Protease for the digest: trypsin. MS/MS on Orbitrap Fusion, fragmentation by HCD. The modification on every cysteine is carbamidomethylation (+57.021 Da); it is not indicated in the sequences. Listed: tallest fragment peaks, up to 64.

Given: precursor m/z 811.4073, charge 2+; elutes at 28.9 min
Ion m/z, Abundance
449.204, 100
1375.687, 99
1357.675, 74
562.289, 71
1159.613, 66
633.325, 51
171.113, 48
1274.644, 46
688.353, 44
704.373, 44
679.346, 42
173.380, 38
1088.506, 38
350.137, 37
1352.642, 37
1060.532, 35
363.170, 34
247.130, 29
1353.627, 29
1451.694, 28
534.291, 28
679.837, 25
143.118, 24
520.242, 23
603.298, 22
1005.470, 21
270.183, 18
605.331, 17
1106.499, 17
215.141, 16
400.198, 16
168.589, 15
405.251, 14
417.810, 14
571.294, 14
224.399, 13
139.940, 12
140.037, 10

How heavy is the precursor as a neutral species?
1620.800 Da, from (m/z − 1.00728) × 2.

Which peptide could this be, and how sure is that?
AVVYDRPGTTVDTID - 99%

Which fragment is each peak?
247.13 is y2 | 1352.64 is y12 | 1451.69 is y13 | 171.11 is b2 | 270.18 is b3 | 704.37 is b6 | 1060.53 is b10 | 1159.61 is b11 | 1274.64 is b12 | 1375.69 is b13 | 688.35 is b13(2+) | 571.29 is b11-H2O(2+) | 1357.68 is b13-H2O | 679.35 is b13-H2O(2+) | 679.84 is b13-NH3(2+) | 143.12 is a2 | 215.14 is internal TI